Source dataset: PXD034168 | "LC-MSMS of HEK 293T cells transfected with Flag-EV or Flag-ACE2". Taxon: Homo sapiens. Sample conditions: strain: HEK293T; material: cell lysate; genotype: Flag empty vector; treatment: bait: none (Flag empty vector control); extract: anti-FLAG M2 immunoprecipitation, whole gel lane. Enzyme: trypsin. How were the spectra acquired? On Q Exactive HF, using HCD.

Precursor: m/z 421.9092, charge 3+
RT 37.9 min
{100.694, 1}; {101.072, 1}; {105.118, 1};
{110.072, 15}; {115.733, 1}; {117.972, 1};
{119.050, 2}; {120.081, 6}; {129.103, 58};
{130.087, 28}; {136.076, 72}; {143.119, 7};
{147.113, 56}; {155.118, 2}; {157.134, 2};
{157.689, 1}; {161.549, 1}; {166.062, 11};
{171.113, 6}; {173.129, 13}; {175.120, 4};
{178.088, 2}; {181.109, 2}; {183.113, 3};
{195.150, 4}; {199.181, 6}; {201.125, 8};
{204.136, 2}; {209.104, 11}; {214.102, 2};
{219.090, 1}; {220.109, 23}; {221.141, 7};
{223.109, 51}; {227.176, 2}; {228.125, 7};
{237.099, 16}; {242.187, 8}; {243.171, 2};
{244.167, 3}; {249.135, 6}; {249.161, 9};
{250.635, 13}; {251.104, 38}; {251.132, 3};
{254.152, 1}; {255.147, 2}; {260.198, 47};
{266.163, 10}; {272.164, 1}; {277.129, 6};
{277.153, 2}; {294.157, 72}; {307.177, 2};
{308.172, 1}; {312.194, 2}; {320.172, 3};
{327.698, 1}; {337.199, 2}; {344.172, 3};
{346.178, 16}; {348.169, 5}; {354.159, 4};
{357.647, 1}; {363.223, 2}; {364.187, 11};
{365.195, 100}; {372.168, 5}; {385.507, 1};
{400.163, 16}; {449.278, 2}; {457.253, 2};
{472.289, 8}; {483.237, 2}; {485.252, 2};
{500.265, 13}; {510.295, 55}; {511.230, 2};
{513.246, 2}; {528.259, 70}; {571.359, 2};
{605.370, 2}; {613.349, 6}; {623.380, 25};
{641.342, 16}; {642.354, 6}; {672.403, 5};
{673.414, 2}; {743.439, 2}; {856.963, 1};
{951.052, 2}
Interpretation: VH[Carbamidomethyl]AYIISYLK
Estimated confidence: 35%
Could also be: [Carbamidomethyl]-VHAYIISYLK, probability 35%
The doubt is over which residue is modified.
Explained peaks for the leading candidate:
  110.072 Imm-H
  129.103 y1-H2O+
  130.087 y1-NH3+
  136.076 Imm-Y
  147.113 y1+
  173.129 int IS-CO
  183.113 int IS-H2O
  199.181 int II-CO
  201.125 int IS
  223.109 int SY-CO
  227.176 int II
  242.187 y2-H2O+
  243.171 y2-NH3+
  251.104 int SY
  260.198 y2+
  266.163 a2+
  294.157 b2+
  312.194 y5++
  337.199 a3+
  346.178 int ISY-H2O
  364.187 int ISY
  365.195 b3+
  500.265 a4+
  510.295 y4+
  528.259 b4+
  605.370 y5-H2O+
  613.349 a5+
  623.380 y5+
  641.342 b5+